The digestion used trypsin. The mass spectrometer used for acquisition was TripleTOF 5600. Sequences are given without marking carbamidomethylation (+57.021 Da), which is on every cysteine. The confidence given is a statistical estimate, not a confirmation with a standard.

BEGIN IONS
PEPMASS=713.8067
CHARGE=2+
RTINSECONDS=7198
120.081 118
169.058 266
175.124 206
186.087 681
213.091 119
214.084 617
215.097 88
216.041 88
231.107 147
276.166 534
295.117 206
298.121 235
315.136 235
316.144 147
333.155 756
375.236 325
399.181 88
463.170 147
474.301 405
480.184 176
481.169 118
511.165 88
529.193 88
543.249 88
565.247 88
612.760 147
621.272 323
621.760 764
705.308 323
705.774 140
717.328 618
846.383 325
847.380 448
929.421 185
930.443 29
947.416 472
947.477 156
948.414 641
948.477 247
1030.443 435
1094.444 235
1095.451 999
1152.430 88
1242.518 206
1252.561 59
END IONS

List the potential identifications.
GQFM(ox)TEY(ph)VVTR
Est. probability: 0.99
Other possibilities: n/a

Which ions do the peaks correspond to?
333.155 b3, 186.087 b2, 717.328 y5, 276.166 y2, 947.416 y7, 474.301 y4, 375.236 y3, 846.383 y6, 621.272 y9(2+), 705.308 prec-NH3(2+), 169.058 b2-NH3, 1094.444 y8, 929.421 y7-H2O, 480.184 b4, 463.170 b4-NH3, 612.760 y9-NH3(2+), 120.081 F immonium, 216.041 Y(ph) immonium

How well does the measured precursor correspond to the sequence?
The calculated value is m/z 713.8073, and the resulting error is -0.8 ppm.

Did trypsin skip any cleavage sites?
No, none.